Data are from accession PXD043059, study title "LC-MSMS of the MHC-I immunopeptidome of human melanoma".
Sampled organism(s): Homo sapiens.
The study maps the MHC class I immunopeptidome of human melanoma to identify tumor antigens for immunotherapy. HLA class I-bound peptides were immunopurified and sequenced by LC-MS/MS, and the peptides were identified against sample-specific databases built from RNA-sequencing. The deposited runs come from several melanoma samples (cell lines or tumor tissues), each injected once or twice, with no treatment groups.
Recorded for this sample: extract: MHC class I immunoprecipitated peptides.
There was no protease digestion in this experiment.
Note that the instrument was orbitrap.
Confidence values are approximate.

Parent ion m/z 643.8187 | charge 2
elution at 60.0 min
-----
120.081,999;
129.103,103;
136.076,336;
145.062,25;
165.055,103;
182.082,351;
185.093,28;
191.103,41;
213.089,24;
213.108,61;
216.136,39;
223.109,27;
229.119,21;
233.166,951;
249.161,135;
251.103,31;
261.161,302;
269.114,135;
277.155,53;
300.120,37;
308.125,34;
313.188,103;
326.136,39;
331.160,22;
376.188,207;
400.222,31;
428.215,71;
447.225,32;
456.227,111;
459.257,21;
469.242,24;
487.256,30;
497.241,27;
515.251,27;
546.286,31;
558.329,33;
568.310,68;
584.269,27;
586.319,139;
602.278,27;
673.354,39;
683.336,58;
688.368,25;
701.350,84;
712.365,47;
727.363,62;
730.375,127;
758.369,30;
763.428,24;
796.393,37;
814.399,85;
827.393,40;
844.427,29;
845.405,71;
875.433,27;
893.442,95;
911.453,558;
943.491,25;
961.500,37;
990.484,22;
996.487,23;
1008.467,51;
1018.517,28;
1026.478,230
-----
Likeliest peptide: FLDPSKSSVGSY
Estimated probability: 99%
Chemical formula: C58H87N13O20; Intensity explained: 81%; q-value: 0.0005; Protein: Lysosomal phospholipase A and acyltransferase (PLA2G15, Q8NCC3); Residues: 126-137; Protein's organism: Homo sapiens; Measured neutral mass: 1285.623 Da; Order not shown by the fragments: F1-L2, S7-V9
Ions assigned: 120.081 -> Imm-F; 136.076 -> Imm-Y; 145.062 -> GS internal; 182.082 -> y1; 185.093 -> PS internal; 213.089 -> DP internal; 216.136 -> SK internal; 229.119 -> LD internal; 233.166 -> a2; 251.103 -> y2-H2O; 261.161 -> b2; 269.114 -> y2; 300.120 -> DPS internal; 308.125 -> y3-H2O; 313.188 -> PSK internal; 326.136 -> y3; 331.160 -> SSVG internal; 376.188 -> b3; 400.222 -> PSKS internal; 428.215 -> DPSK internal; 447.225 -> y9-H2O++; 456.227 -> y9++; 487.256 -> PSKSS internal; 586.319 -> PSKSSV internal; 688.368 -> b6; 727.363 -> y7; 758.369 -> b7-NH3; 796.393 -> y8-H2O; 814.399 -> y8; 844.427 -> b8-H2O; 845.405 -> b8-NH3; 893.442 -> y9-H2O; 911.453 -> y9; 943.491 -> b9-H2O; 961.500 -> b9; 1008.467 -> y10-H2O; 1018.517 -> b10; 1026.478 -> y10